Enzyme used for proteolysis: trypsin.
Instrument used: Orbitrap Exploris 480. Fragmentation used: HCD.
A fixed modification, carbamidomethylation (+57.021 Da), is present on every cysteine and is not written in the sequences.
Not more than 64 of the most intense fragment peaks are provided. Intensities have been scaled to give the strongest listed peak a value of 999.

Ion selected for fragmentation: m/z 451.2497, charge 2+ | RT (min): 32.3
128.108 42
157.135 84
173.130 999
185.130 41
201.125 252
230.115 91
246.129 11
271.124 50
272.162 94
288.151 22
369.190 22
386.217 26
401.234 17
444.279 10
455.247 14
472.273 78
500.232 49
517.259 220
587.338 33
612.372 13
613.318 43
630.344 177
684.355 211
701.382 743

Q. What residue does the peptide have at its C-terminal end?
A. Asparagine (N)

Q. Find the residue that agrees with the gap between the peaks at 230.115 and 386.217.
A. Measured gap 156.102 versus residue mass 156.101: a match to arginine (R).

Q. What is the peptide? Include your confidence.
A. SIAIMRPN
ID confidence: near certain

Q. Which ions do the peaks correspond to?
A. 173.130 a2, 701.382 y6, 201.125 b2, 517.259 y4, 684.355 y6-NH3, 630.344 y5, 272.162 b3, 230.115 y2, 157.135 IA-CO internal, 472.273 AIMR internal, 500.232 y4-NH3, 613.318 y5-NH3, 185.130 IA internal, 386.217 y3, 288.151 MR internal, 369.190 y3-NH3, 401.234 IMR internal

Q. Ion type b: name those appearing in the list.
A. b2 and b3.

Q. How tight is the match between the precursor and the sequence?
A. The mass error is -0.3 ppm, as the calculated m/z is 451.2498.

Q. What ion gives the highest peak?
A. Assignment for m/z 173.130: a2, i.e. the first 2 residues (SI), charge 1+, minus CO.

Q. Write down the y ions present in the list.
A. y2, y3, y4, y5 and y6.